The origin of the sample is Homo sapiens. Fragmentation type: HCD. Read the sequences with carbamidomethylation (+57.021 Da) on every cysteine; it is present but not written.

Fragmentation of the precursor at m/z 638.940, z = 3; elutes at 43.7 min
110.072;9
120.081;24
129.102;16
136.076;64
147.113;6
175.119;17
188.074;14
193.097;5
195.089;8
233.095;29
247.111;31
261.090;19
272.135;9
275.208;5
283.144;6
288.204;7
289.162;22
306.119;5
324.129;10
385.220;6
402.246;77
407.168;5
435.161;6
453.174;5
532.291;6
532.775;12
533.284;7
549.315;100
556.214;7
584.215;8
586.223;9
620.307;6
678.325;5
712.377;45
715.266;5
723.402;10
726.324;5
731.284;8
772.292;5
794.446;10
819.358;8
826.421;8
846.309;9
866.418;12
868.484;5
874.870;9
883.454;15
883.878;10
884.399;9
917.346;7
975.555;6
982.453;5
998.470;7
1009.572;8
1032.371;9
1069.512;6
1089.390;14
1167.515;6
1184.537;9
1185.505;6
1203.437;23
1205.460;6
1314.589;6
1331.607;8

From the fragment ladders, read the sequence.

Neutral precursor mass: 1913.798 Da, from m/z 638.940 at charge 3+.

In the y series, reading runs from the C-terminus and begins at water plus a proton (19.018):
y1 175.119: +156.101 = R
y2 289.162: +114.043 = N
y3 402.246: +113.084 = L/I
y4 549.315: +147.069 = F
y5 712.377: +163.062 = Y
y6 826.421: +114.044 = N
y8 998.470: +172.049 = a gap consistent with D + G
y9 1069.512: +71.042 = A
y10 1184.537: +115.025 = D
y11 1331.607: +147.070 = F
Subtract the last y ion from the whole peptide (MH+): 583.20 = a gap that this step does not resolve

b series | from N-terminus | start H+ (1.007):
b2 261.090: +260.083 = a gap consistent with E + M
b? 584.215: +323.125 = a gap consistent with H + W
b? 731.284: +147.069 = F
b? 846.309: +115.025 = D
b? 917.346: +71.037 = A
b? 1032.371: +115.025 = D
b? 1089.390: +57.019 = G
b? 1203.437: +114.047 = N

These singly charged ions give only part of the sequence: {260.083}{323.125}FDADGNYFLNR. Leu and Ile weigh the same, so both are written L.

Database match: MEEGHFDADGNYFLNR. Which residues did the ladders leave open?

- ME: calculated 260.083, observed 260.083
- EGH: calculated 323.123, observed 323.125
Total: 1913.800 Da calculated, 1913.798 Da from the precursor.

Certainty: 99%
Ion assignments: 110.072 -> immonium H; 120.081 -> immonium F; 136.076 -> immonium Y; 175.119 -> y1; 195.089 -> internal-GH; 233.095 -> a2; 261.090 -> b2; 272.135 -> y2-NH3; 289.162 -> y2; 306.119 -> internal-EGH-H2O; 324.129 -> internal-EGH; 385.220 -> y3-NH3; 402.246 -> y3; 453.174 -> internal-EEGH; 532.291 -> y4-NH3; 549.315 -> y4; 584.215 -> b5; 712.377 -> y5; 726.324 -> y12-NH3++; 731.284 -> b6; 819.358 -> y14-NH3++; 826.421 -> y6; 846.309 -> b7; 866.418 -> y7-NH3; 883.878 -> y15-NH3++; 917.346 -> b8; 998.470 -> y8; 1032.371 -> b9; 1069.512 -> y9; 1089.390 -> b10; 1167.515 -> y10-NH3; 1184.537 -> y10; 1203.437 -> b11; 1331.607 -> y11